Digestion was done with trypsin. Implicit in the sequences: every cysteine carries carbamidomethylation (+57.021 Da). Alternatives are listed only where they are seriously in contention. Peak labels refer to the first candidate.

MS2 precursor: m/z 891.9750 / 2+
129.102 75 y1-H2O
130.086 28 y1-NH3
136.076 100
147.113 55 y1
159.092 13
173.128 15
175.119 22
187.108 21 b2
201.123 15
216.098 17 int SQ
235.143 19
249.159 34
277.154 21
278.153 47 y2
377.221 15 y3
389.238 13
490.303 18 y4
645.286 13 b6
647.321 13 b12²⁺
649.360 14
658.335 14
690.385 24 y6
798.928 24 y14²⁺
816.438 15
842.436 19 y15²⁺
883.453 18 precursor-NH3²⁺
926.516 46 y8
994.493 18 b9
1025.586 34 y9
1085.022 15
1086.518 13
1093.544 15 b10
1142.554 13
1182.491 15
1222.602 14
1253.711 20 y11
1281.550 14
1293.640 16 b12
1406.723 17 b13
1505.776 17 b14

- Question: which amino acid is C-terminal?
  Lysine, written K.

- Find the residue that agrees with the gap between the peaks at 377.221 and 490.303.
  For a gap of 113.082, the match is leucine or isoleucine (L/I), with residue mass 113.084.

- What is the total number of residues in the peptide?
  Its length is 16 residues.

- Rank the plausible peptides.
  VSSQQDIVHVAELVMK (confident)

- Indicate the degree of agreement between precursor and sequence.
  The expected m/z is 891.9746, making the error +0.5 ppm.

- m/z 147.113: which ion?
  The identity of the m/z 147.113 peak is y1: the last residue (K), charge 1+.

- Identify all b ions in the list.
  b2, b6, b9, b10, b12, b13 and b14.

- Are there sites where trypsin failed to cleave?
  None were missed.